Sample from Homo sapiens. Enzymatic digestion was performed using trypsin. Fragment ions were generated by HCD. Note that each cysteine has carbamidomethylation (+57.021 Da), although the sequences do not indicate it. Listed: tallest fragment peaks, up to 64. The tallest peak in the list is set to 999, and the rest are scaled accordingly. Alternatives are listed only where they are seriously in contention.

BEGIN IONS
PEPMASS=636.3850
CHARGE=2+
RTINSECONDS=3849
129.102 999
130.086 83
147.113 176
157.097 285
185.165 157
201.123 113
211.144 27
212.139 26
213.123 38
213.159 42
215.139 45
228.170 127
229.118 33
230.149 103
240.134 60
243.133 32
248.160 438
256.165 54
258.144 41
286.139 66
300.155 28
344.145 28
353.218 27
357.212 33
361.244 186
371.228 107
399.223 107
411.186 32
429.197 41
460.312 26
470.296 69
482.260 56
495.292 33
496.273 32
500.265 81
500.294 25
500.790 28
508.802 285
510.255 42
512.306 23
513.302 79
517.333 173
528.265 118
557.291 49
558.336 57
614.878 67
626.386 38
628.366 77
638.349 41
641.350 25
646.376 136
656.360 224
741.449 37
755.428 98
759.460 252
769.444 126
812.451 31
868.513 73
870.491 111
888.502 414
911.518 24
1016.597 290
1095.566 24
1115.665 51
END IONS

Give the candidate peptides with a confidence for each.
(carb)-LVKELEGVITK - very high, 99%

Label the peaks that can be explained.
mz,ion
129.102,a1+
130.086,y1-NH3+
147.113,y1+
157.097,b1+
185.165,internal-VI-CO
213.159,internal-VI
215.139,internal-IT
228.170,a2+
230.149,y2-H2O+
240.134,internal-KE-H2O
243.133,internal-EL
248.160,y2+
256.165,b2+
258.144,internal-KE
286.139,internal-EGV
300.155,internal-LEG
357.212,internal-VKE
361.244,y3+
371.228,y7-H2O++
399.223,internal-LEGV
429.197,internal-ELEG
460.312,y4+
470.296,internal-VKEL
495.292,b4-H2O+
496.273,b4-NH3+
500.294,y9-NH3++
508.802,y9++
513.302,b4+
517.333,y5+
558.336,y10++
626.386,b5+
628.366,y6-H2O+
646.376,y6+
741.449,y7-H2O+
755.428,b6+
759.460,y7+
812.451,b7+
870.491,y8-H2O+
888.502,y8+
911.518,b8+
1016.597,y9+
1115.665,y10+

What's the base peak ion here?
The peak at m/z 129.102 is the ion a1+, which here means the first residue (L), charge 1+, minus CO.

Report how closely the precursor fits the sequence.
Calculation gives m/z 636.3821, hence an error of +4.6 ppm.

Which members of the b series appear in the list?
b1, b2, b4, b5, b6, b7 and b8.